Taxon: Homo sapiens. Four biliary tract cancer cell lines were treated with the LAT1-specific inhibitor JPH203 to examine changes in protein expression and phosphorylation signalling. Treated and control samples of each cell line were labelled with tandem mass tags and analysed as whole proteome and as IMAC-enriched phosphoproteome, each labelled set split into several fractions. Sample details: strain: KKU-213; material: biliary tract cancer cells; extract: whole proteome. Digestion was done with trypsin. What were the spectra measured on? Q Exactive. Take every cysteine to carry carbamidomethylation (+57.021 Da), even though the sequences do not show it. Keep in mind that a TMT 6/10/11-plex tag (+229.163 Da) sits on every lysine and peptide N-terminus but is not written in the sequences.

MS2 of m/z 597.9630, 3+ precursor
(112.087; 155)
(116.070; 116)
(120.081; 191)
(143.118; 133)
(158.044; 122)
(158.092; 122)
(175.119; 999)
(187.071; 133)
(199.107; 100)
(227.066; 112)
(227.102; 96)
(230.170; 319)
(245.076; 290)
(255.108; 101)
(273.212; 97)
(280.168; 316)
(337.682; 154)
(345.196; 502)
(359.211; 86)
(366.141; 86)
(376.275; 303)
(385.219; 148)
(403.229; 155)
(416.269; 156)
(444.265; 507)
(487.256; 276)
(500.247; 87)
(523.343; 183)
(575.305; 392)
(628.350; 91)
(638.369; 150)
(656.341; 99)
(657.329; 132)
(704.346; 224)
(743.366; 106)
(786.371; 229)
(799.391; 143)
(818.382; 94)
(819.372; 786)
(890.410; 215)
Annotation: 175.119 y1 +R, 403.229 y3 +LD, 280.168 y4^2+ +R, 337.682 y5^2+ +D, 487.256 y8^2+ +AVE, 345.196 b1 +D, 444.265 b2 +V, 575.305 b3 +M, 704.346 b4 +E, 819.372 b5 +D, 890.410 b6 +A, 158.092 y1-NH3, 385.219 y3-H2O, 656.341 y5-H2O, 657.329 y5-NH3, 786.371 y6-NH3, 416.269 a2, 187.071 DA internal, 227.066 ED-H2O internal, 245.076 ED internal, 500.247 VEDR internal, 112.087 Imm-R-NH3, 230.170 tag ion
Call: DVMEDAVEDRLDR (99%)
Intensity explained: 75%
Cleavages seen: 10 of 12
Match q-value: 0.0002
Species: Homo sapiens